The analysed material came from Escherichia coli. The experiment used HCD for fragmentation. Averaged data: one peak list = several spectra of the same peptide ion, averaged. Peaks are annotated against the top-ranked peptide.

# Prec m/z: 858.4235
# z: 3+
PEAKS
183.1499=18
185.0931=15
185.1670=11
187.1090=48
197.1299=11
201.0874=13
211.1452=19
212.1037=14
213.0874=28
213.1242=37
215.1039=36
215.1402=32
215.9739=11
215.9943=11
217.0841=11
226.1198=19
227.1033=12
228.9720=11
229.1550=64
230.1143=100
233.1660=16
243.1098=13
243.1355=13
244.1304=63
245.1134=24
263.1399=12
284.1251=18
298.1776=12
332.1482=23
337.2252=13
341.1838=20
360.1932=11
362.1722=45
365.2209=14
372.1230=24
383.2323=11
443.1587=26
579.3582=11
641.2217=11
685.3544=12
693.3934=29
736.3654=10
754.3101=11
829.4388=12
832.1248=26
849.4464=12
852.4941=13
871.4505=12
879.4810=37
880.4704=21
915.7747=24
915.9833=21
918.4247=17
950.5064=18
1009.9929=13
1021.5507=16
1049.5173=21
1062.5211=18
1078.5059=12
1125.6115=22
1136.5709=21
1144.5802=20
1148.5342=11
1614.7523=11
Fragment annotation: a(2) 187.1090, b(2) 215.1039, y(2)-NH3 229.1550, b(3) 362.1722, y(5) 579.3582, y(6) 693.3934, y(7) 879.4810, y(7) isotope 880.4704, y(8) 950.5064, y(9) 1021.5507, y(10) 1136.5709, y(14) 1614.7523
Best hit: DVFIN[Deamidated]AGIKGEEYDAAWNSFVVK
Probability: 0.90
Chemical formula: C119H173N27O37
Monoisotopic mass: 2572.2486 Da
Bond coverage: 9 of 22
Taxon: Escherichia coli
Stretches of unproven order: D1-V2, I4-K9, G10-Y13, S19-K23